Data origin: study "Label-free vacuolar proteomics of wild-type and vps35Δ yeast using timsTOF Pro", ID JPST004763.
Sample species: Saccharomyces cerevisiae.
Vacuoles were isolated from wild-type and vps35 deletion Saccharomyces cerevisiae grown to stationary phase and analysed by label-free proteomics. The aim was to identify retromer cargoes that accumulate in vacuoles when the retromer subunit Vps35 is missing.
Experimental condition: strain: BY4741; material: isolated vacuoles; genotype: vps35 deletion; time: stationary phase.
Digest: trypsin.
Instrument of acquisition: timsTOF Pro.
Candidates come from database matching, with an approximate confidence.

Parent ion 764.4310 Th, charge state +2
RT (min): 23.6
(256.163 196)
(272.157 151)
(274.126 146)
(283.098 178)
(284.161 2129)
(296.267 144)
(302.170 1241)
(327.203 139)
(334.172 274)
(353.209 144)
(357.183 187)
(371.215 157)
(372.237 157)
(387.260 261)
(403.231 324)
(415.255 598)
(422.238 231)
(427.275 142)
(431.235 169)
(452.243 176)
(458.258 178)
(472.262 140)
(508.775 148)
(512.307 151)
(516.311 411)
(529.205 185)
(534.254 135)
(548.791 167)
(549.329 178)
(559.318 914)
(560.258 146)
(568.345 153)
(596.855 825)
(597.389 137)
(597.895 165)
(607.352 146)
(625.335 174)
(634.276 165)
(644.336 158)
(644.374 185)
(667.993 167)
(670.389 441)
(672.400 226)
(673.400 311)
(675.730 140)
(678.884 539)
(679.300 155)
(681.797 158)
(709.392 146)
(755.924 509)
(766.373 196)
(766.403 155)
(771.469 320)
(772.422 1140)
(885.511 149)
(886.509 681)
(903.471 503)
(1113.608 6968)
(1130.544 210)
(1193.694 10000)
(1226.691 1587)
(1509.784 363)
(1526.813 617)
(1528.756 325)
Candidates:
- STILPLMQQLEVR (prob. 0.99)
Formula: C67H118N18O20S | Calculated monoisotopic mass: 1526.8490 Da | Matched intensity: 45% | Bond coverage: 9 of 12 | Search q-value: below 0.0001 | Protein match: Nitrosoguanidine resistance protein SNG1 (SNG1, P46950) | Protein positions: 255-267 | Measured neutral mass: 1526.847 Da | Order not shown by the fragments: S1-T2, E11-R13
Labelled peaks: b3-H2O at 284.161 | b3 at 302.170 | a4 at 387.260 | y3 at 403.231 | b4 at 415.255 | y7²⁺ at 452.243 | y8²⁺ at 508.775 | b5 at 512.307 | y4 at 516.311 | y9-NH3²⁺ at 548.791 | y5 at 644.374 | y11²⁺ at 670.389 | p-NH3²⁺ at 755.924 | y6 at 772.422 | y7 at 903.471 | y9 at 1113.608 | y10 at 1226.691